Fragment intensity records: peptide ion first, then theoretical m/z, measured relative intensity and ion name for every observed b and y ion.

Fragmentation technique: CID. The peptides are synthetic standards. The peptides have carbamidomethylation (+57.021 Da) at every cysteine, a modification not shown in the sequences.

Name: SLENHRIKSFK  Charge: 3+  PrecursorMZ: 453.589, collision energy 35
201.123(8) b_2
369.188(4) b_6^2
381.213(8) y_3
389.750(3) y_6^2
458.280(2) y_7^2
489.778(5) b_8^2
509.308(1) y_4
515.301(21) y_8^2
579.823(100) y_9^2
606.828(17) b_10^2
622.392(2) y_5
636.365(4) y_10^2
778.493(2) y_6

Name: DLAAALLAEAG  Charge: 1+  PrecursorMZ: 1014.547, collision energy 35
555.314(4) b_6
668.398(10) b_7
739.435(12) b_8
786.436(2) y_9
868.477(41) b_9
899.520(4) y_10
939.515(100) b_10

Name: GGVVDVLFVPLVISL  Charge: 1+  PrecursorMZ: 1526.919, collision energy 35
527.282(1) b_6
640.366(3) b_7
641.423(22) y_6
740.492(6) y_7
787.435(29) b_8
886.503(100) b_9
887.560(11) y_8
983.556(3) b_10
1000.644(4) y_9
1096.640(14) b_11
1099.713(3) y_10
1195.708(61) b_12
1214.740(2) y_11
1308.793(61) b_13
1313.808(3) y_12
1395.825(58) b_14
1412.876(1) y_13
1469.898(1) y_14

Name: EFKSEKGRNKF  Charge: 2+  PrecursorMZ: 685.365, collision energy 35
294.181(2) y_2
405.213(1) b_3
408.224(1) y_3
483.262(3) y_8^2
492.245(2) b_4
538.778(11) b_9^2
547.309(16) y_9^2
564.325(1) y_4
602.825(100) b_10^2
621.288(54) b_5
749.383(19) b_6
878.484(7) y_7
962.505(3) b_8
965.516(22) y_8
1076.548(2) b_9
1093.611(1) y_9

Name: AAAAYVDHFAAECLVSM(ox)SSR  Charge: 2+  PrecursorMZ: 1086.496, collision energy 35
349.183(4) y_3
448.219(12) b_5
496.218(4) y_4
509.243(3) b_10^2
544.762(4) b_11^2
547.287(11) b_6
578.260(1) y_10^2
583.250(33) y_5
609.283(4) b_12^2
613.779(1) y_11^2
662.314(15) b_7
682.319(19) y_6
687.313(4) y_12^2
689.298(4) b_13^2
745.840(3) b_14^2
755.842(15) y_13^2
795.403(14) y_7
799.373(47) b_8
813.356(6) y_14^2
838.891(3) b_16^2
862.890(8) y_15^2
912.408(18) b_17^2
944.422(17) y_16^2
946.442(67) b_9
955.434(44) y_8
979.940(21) y_17^2
999.440(14) b_19^2
1015.459(38) y_18^2
1017.479(60) b_10
1050.978(33) y_19^2
1088.516(1) b_11
1155.513(50) y_10
1217.559(40) b_12
1226.550(100) y_11
1373.619(68) y_12
1377.589(8) b_13
1490.673(18) b_14
1510.678(50) y_13
1589.742(54) b_15
1625.705(43) y_14
1676.774(4) b_16
1724.773(8) y_15
1823.809(3) b_17
1887.836(4) y_16
1910.841(6) b_18
1997.873(6) b_19

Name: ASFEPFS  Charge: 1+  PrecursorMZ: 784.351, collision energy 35
253.118(5) y_2
350.171(100) y_3
435.187(11) b_4
479.214(7) y_4
532.240(4) b_5
626.282(6) y_5
679.309(33) b_6

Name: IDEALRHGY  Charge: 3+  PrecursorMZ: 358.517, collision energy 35
182.081(1) y_1
229.118(3) b_2
239.103(1) y_2
349.695(2) b_6^2
423.217(23) y_7^2
446.735(2) b_8^2
480.730(100) y_8^2

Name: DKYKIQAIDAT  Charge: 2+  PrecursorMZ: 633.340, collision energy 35
191.103(3) y_2
244.129(14) b_2
306.130(9) y_3
324.689(4) b_5^2
388.719(4) b_6^2
407.193(19) b_3
419.214(8) y_4
424.237(10) b_7^2
430.248(5) y_8^2
480.779(46) b_8^2
490.251(19) y_5
511.779(16) y_9^2
535.287(30) b_4
538.293(100) b_9^2
573.811(99) b_10^2
575.827(67) y_10^2
618.309(41) y_6
648.372(30) b_5
731.393(18) y_7
776.430(56) b_6
847.467(34) b_7
859.488(23) y_8
960.551(99) b_8
1022.552(48) y_9
1075.578(23) b_9
1146.615(8) b_10

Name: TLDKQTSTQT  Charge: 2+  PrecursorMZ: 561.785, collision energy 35
215.139(24) b_2
248.124(21) y_2
330.166(6) b_3
349.172(16) y_3
387.703(2) b_7^2
436.204(20) y_4
438.227(7) b_8^2
458.261(7) b_4
502.256(100) b_9^2
511.262(4) y_9^2
537.251(11) y_5
586.320(15) b_5
665.310(4) y_6
687.367(53) b_6
774.399(25) b_7
793.405(10) y_7
875.447(31) b_8
908.432(65) y_8
1003.505(5) b_9
1021.516(3) y_9

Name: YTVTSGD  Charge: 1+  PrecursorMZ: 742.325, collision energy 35
265.118(7) b_2
278.098(13) y_3
364.187(6) b_3
379.146(100) y_4
465.234(76) b_4
478.214(61) y_5
552.266(48) b_5
579.262(5) y_6
609.288(54) b_6

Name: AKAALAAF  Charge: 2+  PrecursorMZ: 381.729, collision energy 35
166.086(62) y_1
200.139(11) b_2
237.123(23) y_2
271.176(2) b_3
299.190(10) b_7^2
308.160(25) y_3
342.214(12) b_4
421.245(14) y_4
455.298(31) b_5
492.282(2) y_5
526.335(29) b_6
563.319(16) y_6
597.372(100) b_7

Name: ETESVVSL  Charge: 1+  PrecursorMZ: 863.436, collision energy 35
318.202(3) y_3
360.140(3) b_3
417.271(4) y_4
447.172(3) b_4
504.303(4) y_5
546.241(51) b_5
633.345(8) y_6
645.309(100) b_6
732.341(39) b_7